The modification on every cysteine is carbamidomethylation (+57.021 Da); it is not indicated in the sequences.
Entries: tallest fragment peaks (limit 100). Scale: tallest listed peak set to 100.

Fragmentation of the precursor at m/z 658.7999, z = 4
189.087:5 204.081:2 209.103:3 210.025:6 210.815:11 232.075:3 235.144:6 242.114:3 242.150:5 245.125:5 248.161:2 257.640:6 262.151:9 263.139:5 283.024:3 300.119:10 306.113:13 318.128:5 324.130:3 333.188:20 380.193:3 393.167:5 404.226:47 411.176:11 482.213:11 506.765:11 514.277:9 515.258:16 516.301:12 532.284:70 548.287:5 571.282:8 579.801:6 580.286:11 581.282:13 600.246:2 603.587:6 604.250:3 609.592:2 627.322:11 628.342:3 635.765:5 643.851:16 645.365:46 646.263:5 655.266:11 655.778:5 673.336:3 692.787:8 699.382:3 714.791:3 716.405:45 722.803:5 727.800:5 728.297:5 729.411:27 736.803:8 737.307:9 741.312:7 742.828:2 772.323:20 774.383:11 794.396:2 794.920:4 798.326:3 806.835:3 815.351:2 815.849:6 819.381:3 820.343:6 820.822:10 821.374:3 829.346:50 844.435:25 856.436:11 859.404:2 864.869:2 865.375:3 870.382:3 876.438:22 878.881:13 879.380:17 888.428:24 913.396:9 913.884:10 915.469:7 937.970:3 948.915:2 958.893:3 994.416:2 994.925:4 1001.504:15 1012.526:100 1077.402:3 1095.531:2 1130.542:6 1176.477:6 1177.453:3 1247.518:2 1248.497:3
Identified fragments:
- 262.151: y2 +SR
- 333.188: y3 +A
- 404.226: y4 +A
- 532.284: y5 +Q
- 645.365: y6 +L
- 716.405: y7 +A
- 876.438: y8 +C
- 411.176: b3 +WSH
- 482.213: b4 +A
- 581.282: b5 +V
- 741.312: b6 +C
- 798.326: b7 +G
- 655.266: b12++
- 736.803: b13++ +Y
- 772.323: b14++ +A
- 829.346: b15++ +N
- 878.881: b16++ +V
- 958.893: b17++ +C
- 994.416: b18++ +A
- 245.125: y2-NH3
- 514.277: y5-H2O
- 515.258: y5-NH3
- 257.640: y5-H2O++
- 628.342: y6-NH3
- 699.382: y7-NH3
- 859.404: y8-NH3
- 393.167: b3-H2O
- 646.263: b12-H2O++
- 727.800: b13-H2O++
- 820.343: b15-H2O++
- 820.822: b15-NH3++
- 204.081: internal CA-CO
- 209.103: internal HA
- 232.075: internal CA
- 242.150: internal LQ
- 728.297: b13-H2O++ 13C
- 737.307: b13++ 13C
- 879.380: b16++ 13C
- 994.925: b18++ 13C
Ranked matches:
1. WSHAVCGTDGHTYANVCALQAASR (confidence 99%)
Modified residues: only the fixed ones
Calculated monoisotopic mass: 2631.1707 Da
Explained intensity: 52%
Bond coverage: 16 of 23
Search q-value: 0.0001
Order not fixed by the main ion series: W1-H3, T8-T12, S23-R24

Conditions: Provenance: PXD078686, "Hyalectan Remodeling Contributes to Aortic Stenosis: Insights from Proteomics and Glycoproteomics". Species sampled: Homo sapiens. Human aortic valve leaflets from heart transplant donors (controls) and from patients with calcific aortic valve disease, the latter split into noncalcified and calcified regions, were profiled by extracellular matrix proteomics to study hyalectan remodelling. This dataset holds the guanidine hydrochloride (core matrisome) extracts. Recorded for this sample: material: aortic valve leaflet; extract: 4 M guanidine hydrochloride extract (core matrisome), deglycosylated. The digestion used trypsin. Run on Q Exactive HF, fragmented with HCD.